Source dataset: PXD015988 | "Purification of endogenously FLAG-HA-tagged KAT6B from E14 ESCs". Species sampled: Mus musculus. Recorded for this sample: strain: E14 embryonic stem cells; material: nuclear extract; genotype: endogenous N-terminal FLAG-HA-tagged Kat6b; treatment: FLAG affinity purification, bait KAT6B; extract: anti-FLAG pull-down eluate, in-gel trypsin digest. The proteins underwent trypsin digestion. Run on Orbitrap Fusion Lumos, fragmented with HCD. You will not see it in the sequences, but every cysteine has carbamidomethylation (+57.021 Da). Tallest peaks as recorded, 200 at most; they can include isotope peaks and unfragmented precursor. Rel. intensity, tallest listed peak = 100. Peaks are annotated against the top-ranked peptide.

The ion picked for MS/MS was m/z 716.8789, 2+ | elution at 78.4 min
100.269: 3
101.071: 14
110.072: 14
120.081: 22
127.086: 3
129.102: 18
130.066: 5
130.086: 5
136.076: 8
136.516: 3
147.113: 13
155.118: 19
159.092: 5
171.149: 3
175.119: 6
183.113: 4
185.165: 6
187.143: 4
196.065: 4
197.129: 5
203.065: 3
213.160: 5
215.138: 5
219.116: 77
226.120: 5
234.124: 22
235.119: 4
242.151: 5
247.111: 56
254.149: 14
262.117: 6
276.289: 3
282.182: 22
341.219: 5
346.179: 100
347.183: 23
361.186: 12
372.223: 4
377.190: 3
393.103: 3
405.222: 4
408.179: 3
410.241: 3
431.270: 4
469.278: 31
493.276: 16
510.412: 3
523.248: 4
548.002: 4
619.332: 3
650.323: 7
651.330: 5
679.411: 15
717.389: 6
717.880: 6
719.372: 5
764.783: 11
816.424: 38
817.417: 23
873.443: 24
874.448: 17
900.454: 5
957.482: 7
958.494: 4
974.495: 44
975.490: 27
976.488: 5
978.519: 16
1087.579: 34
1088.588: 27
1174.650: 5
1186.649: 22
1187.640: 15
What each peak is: y1 +K 147.113, y4 +AQF 493.276, y6 +PE 719.372, y7 +P 816.424, y8 +G 873.443, y9 +T 974.495, y10 +I 1087.579, y11 +V 1186.649, b2 +M[Oxidation]V 247.111, b3 +V 346.179, y1-H2O 129.102, y1-NH3 130.086, b2-CH4SO 183.113, b3-CH4SO 282.182, a2 219.116, internal-VI-CO 185.165, internal-IT-CO 187.143, internal-IT-H2O 197.129, internal-VI 213.160, internal-IT 215.138, internal-PPEAQ 523.248, immonium Q 101.071, immonium F 120.081, b3 isotope 347.183, y8 isotope 874.448, y9 isotope 975.490, y9 2nd isotope 976.488, y10 isotope 1088.588
Assignment: M[Oxidation]VVITGPPEAQFK (prob. 0.99)
Mods: oxidation on M1
Error: +0.0 ppm
Explained intensity: 65%
Bond coverage: 8 of 12
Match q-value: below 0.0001
Neutral mass: 1431.743 Da
Order not shown by the fragments: M1-V2, P8-E9, A10-F12